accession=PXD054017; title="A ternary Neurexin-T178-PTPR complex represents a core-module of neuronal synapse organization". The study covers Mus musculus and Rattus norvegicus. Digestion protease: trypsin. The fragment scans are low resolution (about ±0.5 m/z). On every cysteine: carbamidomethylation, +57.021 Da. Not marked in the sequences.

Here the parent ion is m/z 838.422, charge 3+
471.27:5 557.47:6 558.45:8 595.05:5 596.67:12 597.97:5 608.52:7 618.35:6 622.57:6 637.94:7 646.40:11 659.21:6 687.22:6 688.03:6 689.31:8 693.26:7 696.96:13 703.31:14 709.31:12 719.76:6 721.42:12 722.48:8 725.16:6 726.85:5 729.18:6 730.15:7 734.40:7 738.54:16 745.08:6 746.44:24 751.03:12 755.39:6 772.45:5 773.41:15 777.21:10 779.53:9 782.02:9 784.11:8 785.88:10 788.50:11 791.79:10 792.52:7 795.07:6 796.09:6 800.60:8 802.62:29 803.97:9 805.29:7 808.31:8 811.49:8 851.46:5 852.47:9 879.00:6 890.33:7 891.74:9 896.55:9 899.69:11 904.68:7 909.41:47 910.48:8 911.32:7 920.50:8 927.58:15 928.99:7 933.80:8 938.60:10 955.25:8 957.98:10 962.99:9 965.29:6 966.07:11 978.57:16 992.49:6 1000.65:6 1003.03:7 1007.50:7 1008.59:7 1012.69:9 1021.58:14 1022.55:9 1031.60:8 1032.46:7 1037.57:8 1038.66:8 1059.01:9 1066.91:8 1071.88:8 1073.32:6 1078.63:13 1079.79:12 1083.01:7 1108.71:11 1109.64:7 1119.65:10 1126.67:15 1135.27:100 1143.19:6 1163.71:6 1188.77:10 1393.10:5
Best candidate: NLDLKGDLYMAGLAQGMYSNLPK at M+1
Conf.: good
PTMs: none
Calculated monoisotopic mass: 2511.2502 Da
Bond coverage: 13 of 22
Measured neutral mass: 2512.244 Da (M+1 peak)
Assignments:
471.27: y4
558.45: y5
646.40: b12²⁺
703.31: y6-H2O or b13²⁺
721.42: y6
738.54: b14²⁺ or b7-H2O
802.62: b15²⁺
851.46: b8-H2O
852.47: y7
879.00: y16²⁺
896.55: b17²⁺
909.41: y8
910.48: y8+i
1012.69: b19-H2O²⁺
1021.58: b19²⁺
1037.57: y9
1078.63: b20²⁺
1108.71: y10
1109.64: y10+i
1135.27: b21²⁺
1143.19: y21²⁺
1163.71: b10